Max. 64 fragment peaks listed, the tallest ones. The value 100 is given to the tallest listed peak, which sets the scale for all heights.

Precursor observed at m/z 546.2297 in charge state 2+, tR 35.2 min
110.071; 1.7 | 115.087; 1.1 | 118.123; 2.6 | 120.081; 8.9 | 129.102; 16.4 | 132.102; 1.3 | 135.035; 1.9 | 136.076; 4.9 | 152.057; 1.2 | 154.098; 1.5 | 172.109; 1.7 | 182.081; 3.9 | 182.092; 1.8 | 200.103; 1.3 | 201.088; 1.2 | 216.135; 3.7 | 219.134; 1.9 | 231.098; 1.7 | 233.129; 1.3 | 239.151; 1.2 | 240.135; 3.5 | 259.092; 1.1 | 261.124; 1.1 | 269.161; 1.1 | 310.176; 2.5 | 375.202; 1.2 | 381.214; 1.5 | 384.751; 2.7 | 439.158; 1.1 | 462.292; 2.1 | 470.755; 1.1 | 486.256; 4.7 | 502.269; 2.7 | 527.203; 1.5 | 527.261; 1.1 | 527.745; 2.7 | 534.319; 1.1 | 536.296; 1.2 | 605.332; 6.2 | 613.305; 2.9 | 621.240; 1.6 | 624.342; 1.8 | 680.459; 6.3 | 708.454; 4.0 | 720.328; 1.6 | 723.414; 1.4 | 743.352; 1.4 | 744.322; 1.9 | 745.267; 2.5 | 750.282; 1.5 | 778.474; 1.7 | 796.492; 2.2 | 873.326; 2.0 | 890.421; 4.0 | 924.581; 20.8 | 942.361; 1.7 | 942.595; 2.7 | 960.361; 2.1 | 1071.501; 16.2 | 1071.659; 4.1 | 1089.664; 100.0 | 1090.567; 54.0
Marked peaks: immonium H (110.071); y1+ (132.102); b2+ (201.088); y2+ (219.134); b6+ (745.267); b7+ (873.326); b8+ (960.361)
First choice: AEMHM(+15.99)EQSL
Confidence: tentative
Competing matches: AEM(+15.99)HMEQSL - doubtful
Localization is not certain.
Organism: Homo sapiens
Measured neutral mass: 1090.445 Da

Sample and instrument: Biological source: Homo sapiens. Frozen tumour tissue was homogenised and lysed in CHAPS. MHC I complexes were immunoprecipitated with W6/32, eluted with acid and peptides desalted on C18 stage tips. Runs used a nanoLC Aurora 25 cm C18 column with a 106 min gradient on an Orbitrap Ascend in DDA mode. Sample details: material: primary tumor tissue (sigmoid colon); clinical group: colon adenocarcinoma; extract: HLA class I peptides (W6/32 immunoprecipitation). There was no protease digestion in this experiment. The instrument used was Orbitrap Ascend.